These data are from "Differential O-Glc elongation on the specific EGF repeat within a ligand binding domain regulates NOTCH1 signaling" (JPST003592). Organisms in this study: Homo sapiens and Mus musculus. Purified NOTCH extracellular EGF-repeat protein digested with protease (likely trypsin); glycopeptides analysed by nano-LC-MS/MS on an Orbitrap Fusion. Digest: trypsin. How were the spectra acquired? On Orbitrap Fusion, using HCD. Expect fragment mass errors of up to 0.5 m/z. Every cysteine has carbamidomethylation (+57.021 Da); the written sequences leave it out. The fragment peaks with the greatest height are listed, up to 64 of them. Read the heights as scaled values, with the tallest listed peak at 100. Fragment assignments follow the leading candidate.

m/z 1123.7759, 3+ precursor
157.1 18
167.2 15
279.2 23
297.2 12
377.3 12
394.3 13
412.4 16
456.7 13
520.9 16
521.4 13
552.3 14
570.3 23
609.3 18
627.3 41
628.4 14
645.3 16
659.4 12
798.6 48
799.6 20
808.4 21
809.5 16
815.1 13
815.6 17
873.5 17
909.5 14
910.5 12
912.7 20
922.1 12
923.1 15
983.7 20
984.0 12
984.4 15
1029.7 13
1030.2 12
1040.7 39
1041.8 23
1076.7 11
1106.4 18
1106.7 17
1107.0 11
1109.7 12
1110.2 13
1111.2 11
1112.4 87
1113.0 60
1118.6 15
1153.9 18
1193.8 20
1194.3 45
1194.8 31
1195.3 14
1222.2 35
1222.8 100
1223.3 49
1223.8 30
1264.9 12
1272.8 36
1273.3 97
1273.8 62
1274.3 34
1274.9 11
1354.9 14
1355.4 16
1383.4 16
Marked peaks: 412.4 [y_4], 798.6 [y_7 +PCE], 912.7 [y_8 +N], 983.7 [y_9 +A], 1040.7 [y_10 +G], 1153.9 [y_11 +L], 815.1 [y_15++], 922.1 [y_17++ +DV], 1029.7 [y_19++ +SQ], 1193.8 [y_22++ +PAC], 1222.2 [y_23++ +G], 1272.8 [y_24++ +T], 984.4 [b_9], 808.4 [b_7-H2O], 909.5 [b_8-H2O], 394.3 [a_3], 799.6 [y_7 isotope], 1041.8 [y_10 isotope]
Sequences that fit:
#1 CTCPSGYTGPACSQDVDECALGANPCEHAGK: probable
Bond coverage: 12 of 30
Protein match: Neurogenic locus notch homolog protein 1 (Notch1, Q01705)
Position in protein: 398-428
Protein's organism: Mus musculus
Precursor neutral mass: 3368.306 Da
Termini: one end was not made by the enzyme
Order taken from the database: C1-Y7, P10-C12, S13-Q14, D15-V16, D17-A20, P25-E27, H28-K31